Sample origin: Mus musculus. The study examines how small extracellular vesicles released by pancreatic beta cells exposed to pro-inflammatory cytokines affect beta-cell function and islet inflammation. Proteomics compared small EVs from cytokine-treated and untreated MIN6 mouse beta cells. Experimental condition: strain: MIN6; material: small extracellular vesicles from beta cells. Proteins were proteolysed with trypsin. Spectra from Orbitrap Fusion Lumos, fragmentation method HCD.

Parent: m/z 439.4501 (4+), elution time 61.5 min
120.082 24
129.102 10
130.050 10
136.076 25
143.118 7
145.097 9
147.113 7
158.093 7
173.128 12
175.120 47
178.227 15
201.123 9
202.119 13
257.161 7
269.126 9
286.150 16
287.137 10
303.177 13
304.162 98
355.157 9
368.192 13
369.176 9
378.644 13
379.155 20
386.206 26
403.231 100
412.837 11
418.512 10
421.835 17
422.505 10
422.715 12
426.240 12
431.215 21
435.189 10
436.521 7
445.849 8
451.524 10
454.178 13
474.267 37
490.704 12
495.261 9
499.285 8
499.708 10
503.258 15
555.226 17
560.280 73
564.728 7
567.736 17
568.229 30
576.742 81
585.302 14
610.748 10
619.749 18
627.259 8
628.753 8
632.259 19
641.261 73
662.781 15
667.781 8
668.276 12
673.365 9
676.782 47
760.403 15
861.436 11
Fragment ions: 175.12 (y1), 304.16 (y2), 403.23 (y3), 202.12 (y3^2+), 474.27 (y4), 641.26 (y5), 378.64 (y6^2+), 435.19 (y7^2+), 499.71 (y8^2+), 628.75 (y10^2+), 257.16 (b2), 386.21 (b3), 499.29 (b4), 676.78 (b11^2+), 158.09 (y1-NH3), 286.15 (y2-H2O), 287.14 (y2-NH3), 490.70 (y8-H2O^2+), 555.23 (y9-H2O^2+), 619.75 (y10-H2O^2+), 368.19 (b3-H2O), 369.18 (b3-NH3), 632.26 (b10-H2O^2+), 667.78 (b11-H2O^2+), 668.28 (b11-NH3^2+)
First choice: KQELEEELDEAVER with a calcium ion in place of two protons (+37.947 Da) (unlocalised) - 0.90
Source protein: Neuroendocrine convertase 2 (Pcsk2, P21661) | Protein positions: 615-628 | Neutral mass: 1753.771 Da